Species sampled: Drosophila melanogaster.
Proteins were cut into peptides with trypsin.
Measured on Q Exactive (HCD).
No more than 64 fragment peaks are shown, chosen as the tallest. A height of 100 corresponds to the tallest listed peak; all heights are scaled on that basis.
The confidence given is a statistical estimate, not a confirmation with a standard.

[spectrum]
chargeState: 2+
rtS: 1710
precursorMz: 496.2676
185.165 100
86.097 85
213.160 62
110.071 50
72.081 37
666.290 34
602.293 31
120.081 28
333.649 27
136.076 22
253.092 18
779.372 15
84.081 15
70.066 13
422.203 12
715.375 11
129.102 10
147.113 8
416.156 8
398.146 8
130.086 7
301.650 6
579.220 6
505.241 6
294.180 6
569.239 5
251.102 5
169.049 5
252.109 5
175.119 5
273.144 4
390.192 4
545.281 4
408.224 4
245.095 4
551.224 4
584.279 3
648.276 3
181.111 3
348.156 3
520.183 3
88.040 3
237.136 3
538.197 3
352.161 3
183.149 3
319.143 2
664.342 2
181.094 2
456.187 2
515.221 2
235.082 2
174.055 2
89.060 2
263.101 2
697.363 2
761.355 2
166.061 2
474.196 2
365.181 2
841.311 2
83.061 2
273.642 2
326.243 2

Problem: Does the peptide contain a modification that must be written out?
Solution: The answer is yes: oxidation on M5 and dioxidation on W7.

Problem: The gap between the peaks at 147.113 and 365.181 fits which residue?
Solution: Difference 218.068, in line with tryptophan (W) with dioxidation (residue mass 218.069).

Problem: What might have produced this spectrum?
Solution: LVLPM[Oxidation]GW[Dioxidation]K, probability 90%

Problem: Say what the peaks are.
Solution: 70.066 imm(P), 72.081 imm(V), 84.081 imm(K-17), 86.097 imm(L/I), 129.102 y1-18, 130.086 y1-17, 147.113 y1, 185.165 a2, 213.160 b2, 245.095 PM[Oxidation] internal, 301.650 y5-64^2, 326.243 b3, 333.649 y5^2, 348.156 y2-17, 365.181 y2, 390.192 y6^2, 422.203 y3, 505.241 y4-64, 520.183 PM[Oxidation]GW[Dioxidation] internal, 551.224 y4-18, 569.239 y4, 602.293 y5-64, 666.290 y5, 715.375 y6-64, 779.372 y6